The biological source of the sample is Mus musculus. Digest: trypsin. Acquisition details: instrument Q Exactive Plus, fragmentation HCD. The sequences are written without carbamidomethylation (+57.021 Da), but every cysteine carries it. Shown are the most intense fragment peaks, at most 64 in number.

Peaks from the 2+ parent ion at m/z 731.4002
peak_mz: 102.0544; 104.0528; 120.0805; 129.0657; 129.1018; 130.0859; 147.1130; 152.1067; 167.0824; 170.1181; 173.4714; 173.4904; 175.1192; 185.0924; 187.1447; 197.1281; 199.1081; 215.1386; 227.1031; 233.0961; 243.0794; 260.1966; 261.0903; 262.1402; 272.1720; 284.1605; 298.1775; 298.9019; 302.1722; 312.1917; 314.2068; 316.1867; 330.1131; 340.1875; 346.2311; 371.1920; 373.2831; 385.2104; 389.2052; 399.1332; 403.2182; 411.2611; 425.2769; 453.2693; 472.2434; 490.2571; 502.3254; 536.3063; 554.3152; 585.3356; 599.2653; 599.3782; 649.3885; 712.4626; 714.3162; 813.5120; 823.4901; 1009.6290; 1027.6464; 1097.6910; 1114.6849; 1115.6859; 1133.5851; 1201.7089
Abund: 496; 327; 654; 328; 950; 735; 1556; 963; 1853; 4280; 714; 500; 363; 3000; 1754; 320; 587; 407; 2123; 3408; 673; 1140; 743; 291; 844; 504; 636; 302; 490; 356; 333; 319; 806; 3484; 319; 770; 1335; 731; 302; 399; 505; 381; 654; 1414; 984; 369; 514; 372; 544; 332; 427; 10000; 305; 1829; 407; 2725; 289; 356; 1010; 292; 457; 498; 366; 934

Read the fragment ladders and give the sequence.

Neutral mass 1460.786 Da (precursor m/z 731.4002, 2+).

y series, read from the C-terminus, beginning at water plus a proton (19.018):
y1 147.1130: +128.0952 = K
y2 260.1966: +113.0836 = L/I
y3 373.2831: +113.0865 = L/I
y4 502.3254: +129.0423 = E
y5 599.3782: +97.0528 = P
y6 712.4626: +113.0844 = L/I
y7 813.5120: +101.0494 = T
y(n) 1027.6464: +214.1344 = a gap that could be L/I + T
y(n) 1114.6849: +87.0385 = S
y(n) 1201.7089: +87.0240 = S
Delta (MH+ - last y): 260.08 = a gap that could be E + M

Combined: (260.08 Da)SS(214.1344 Da)TLPELLK. These steps give only the mass of each gap. L stands for leucine or isoleucine, which have the same mass.

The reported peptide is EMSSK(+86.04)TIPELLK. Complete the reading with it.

The gap of 260.08 is EM, calculated 260.083.
The gap of 214.1344 is K(+86.04), calculated 214.132.
Total: 1460.780 Da calculated, 1460.786 Da from the precursor.

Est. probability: 90%
Ions assigned:
- a1, 102.0544
- immonium M, 104.0528
- y1-H2O, 129.1018
- y1-NH3, 130.0859
- y1, 147.1130
- TI-CO internal, 187.1447
- TI-H2O internal, 197.1281
- PE-CO internal, 199.1081
- TI internal, 215.1386
- PE internal, 227.1031
- a2, 233.0961
- b2-H2O, 243.0794
- y2, 260.1966
- b2, 261.0903
- SK(+86.04)-H2O internal, 284.1605
- K(+86.04)T-H2O internal, 298.1775
- SK(+86.04) internal, 302.1722
- TIP internal, 312.1917
- K(+86.04)T internal, 316.1867
- b3-H2O, 330.1131
- IPE internal, 340.1875
- SSK(+86.04)-H2O internal, 371.1920
- y3, 373.2831
- SK(+86.04)T-H2O internal, 385.2104
- SSK(+86.04) internal, 389.2052
- SK(+86.04)T internal, 403.2182
- IPEL internal, 453.2693
- y4, 502.3254
- y5, 599.3782
- y6, 712.4626
- y7, 813.5120
- y8-H2O, 1009.6290
- y8, 1027.6464
- y9, 1114.6849
- y9+i, 1115.6859
- y10, 1201.7089